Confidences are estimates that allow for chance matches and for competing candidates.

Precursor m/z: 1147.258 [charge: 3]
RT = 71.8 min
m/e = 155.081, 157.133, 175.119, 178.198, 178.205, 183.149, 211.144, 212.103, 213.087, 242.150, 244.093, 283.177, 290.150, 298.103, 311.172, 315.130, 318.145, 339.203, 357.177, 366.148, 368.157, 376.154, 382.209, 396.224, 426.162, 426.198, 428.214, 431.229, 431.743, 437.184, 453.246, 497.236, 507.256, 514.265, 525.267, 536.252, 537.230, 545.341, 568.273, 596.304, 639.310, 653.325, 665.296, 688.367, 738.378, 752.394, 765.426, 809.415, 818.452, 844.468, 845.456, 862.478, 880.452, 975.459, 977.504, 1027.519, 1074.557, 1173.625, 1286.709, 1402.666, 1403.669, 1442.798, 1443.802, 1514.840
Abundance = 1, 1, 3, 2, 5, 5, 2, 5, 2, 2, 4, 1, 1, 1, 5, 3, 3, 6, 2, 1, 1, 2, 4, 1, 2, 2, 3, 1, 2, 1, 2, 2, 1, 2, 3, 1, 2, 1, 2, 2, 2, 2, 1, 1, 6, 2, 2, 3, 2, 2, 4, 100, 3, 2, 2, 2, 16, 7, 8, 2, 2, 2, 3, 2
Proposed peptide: ALQDPNVAAFM(+15.99)VEPIQGEAGVIVPDPGYLTGVR 98%
Mods: oxidation on M11
Chemical formula: C154H243N39O48S
Monoisotopic mass: 3438.7493 Da
Intensity explained: 88%
Backbone bonds with an ion: 17 of 32
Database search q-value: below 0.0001
Organism: Mus musculus
Observed mass: 3438.752 Da
Residues whose order the peaks leave open: A1-D4, M11-E13, P14-A19, G20-V21, G27-Y28, L29-V32
Fragment matches: 155.08 [int PG]; 157.13 [a2+]; 175.12 [y1+]; 183.15 [int PI-CO]; 211.14 [int PI]; 212.10 [int PN]; 213.09 [int DP]; 242.15 [int LQ]; 244.09 [int QD]; 290.15 [int AAF]; 311.17 [int PNV]; 315.13 [int QGE]; 318.15 [int PGY]; 339.20 [int PIQ]; 357.18 [int LQD]; 366.15 [int AFM(+15.99)]; 376.15 [int M(+15.99)VE]; 382.21 [int PNVA]; 396.22 [int PIQG]; 426.20 [int DPNV]; 428.21 [b4+]; 431.23 [int PGYL]; 431.74 [y8++]; 437.18 [int AAFM(+15.99)]; 453.25 [int PNVAA]; 507.26 [b5-H2O+]; 525.27 [b5+]; 545.34 [y5+]; 596.30 [int PIQGEA]; 639.31 [b6+]; 738.38 [b7+]; 765.43 [y7+]; 809.42 [b8+]; 844.47 [y8-H2O+]; 845.46 [y8-NH3+]; 862.48 [y8+]; 880.45 [b9+]; 977.50 [y9+]; 1027.52 [b10+]; 1074.56 [y10+]; 1173.63 [y11+]; 1286.71 [y12+]; 1402.67 [b13+]; 1403.67 [b13+ 13C]; 1442.80 [y14+]; 1443.80 [y14+ 13C]

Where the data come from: Derived from Mus musculus. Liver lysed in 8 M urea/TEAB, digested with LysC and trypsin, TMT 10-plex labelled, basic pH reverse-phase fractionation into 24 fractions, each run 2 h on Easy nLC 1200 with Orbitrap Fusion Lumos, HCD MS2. Conditions of this sample: run type: fraction series; material: liver; genotype: Hlcs floxed; time: 24 h fasted; tmt mix: eGFP-injected control and iCre-injected Hlcs liver knockout; fraction: 15. enzyme=trypsin. Acquired on Orbitrap Fusion Lumos with HCD.